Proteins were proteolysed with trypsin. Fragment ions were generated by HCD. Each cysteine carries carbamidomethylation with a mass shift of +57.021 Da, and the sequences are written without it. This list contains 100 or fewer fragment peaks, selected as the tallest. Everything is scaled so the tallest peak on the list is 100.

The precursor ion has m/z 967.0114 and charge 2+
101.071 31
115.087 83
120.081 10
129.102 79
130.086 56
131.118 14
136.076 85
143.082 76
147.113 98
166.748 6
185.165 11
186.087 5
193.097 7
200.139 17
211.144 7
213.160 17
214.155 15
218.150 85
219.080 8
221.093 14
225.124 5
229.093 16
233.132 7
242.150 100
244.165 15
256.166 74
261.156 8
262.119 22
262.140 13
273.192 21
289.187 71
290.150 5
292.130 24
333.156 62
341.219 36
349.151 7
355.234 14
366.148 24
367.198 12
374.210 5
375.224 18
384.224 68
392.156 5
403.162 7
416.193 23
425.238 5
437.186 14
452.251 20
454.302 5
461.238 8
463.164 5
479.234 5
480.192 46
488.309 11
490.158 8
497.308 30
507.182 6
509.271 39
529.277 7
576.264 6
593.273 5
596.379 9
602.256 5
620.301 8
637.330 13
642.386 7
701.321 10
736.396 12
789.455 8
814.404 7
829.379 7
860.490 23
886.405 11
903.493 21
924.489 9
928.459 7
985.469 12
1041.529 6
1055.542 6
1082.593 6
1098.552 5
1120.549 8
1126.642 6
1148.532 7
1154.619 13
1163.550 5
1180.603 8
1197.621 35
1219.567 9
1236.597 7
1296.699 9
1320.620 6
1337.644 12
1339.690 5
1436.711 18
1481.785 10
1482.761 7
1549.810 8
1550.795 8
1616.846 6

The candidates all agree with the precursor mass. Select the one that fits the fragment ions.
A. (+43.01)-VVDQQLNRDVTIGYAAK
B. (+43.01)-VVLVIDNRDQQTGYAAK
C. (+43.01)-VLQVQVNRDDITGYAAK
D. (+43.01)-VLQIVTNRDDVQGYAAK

(+43.01)-VLQIVTNRDDVQGYAAK (D). The b and y ions that match come to 8 for A, 10 for B, 10 for C and 19 for D.

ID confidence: 0.99
Interpreted peaks:
147.113 y1 +K
218.150 y2 +A
289.187 y3 +A
452.251 y4 +Y
509.271 y5 +G
637.330 y6 +Q
736.396 y7 +V
1236.597 y11
1337.644 y12 +T
1436.711 y13 +V
1549.810 y14 +I
143.082 b1 +(+43.01)-V
256.166 b2 +L
384.224 b3 +Q
497.308 b4 +I
596.379 b5 +V
1082.593 b9
1197.621 b10 +D
1296.699 b11 +V
129.102 y1-H2O
130.086 y1-NH3
200.139 y2-H2O
620.301 y6-NH3
1219.567 y11-NH3
1320.620 y12-NH3
367.198 b3-NH3
1180.603 b10-NH3
814.404 b14-NH3++
115.087 a1
185.165 int. IV-CO
186.087 int. QG
193.097 int. GY-CO
213.160 int. IV
214.155 int. LQ-CO
221.093 int. GY
242.150 int. LQ
292.130 int. GYA
341.219 int. QIV
349.151 int. QGY
355.234 int. LQI
454.302 int. LQIV
101.071 Imm-Q
136.076 Imm-Y